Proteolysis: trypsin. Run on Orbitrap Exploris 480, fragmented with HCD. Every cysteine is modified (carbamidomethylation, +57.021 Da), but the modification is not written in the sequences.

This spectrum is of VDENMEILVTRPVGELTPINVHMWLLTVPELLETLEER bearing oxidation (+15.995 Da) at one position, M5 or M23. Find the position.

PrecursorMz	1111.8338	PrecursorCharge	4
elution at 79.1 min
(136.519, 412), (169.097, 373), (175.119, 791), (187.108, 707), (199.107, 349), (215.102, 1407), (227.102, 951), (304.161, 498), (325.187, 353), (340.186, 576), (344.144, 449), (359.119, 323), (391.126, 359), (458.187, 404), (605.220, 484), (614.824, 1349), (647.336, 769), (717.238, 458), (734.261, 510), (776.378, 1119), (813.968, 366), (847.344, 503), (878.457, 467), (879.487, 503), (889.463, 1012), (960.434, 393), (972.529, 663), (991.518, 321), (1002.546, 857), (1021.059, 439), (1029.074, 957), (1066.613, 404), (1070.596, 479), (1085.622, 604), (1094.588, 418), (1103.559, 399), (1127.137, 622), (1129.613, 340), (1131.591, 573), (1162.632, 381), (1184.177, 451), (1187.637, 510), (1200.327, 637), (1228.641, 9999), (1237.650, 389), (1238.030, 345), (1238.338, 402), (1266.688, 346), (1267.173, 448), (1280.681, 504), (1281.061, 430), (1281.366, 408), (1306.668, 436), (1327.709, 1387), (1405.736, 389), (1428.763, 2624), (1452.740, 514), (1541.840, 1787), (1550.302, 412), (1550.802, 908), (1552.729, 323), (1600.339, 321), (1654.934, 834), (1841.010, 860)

Take b_5 at 605.220, b_6 at 734.261 and b_7 at 847.344: this evidence fits M5 and not M23. The modification sits at M5, so the peptide is VDENM[Oxidation]EILVTRPVGELTPINVHMWLLTVPELLETLEER.

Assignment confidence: 99%
Ion assignments: {"175.119": "y_1", "187.108": "a_2", "199.107": "int TP", "215.102": "b_2", "227.102": "int PE", "304.161": "y_2", "325.187": "int PIN", "340.186": "int PEL", "344.144": "b_3", "359.119": "int DEN", "391.126": "int ENM[Oxidation]", "458.187": "b_4", "605.220": "b_5", "614.824": "y_10++", "647.336": "y_5", "717.238": "b_6-NH3", "734.261": "b_6", "776.378": "y_6", "847.344": "b_7", "889.463": "y_7", "960.434": "b_8", "1002.546": "y_8", "1131.591": "y_9", "1228.641": "y_10", "1266.688": "y_21++", "1327.709": "y_11", "1428.763": "y_12", "1541.840": "y_13", "1550.302": "b_27-H2O++", "1550.802": "b_27-NH3++", "1600.339": "b_28-NH3++", "1654.934": "y_14", "1841.010": "y_15"}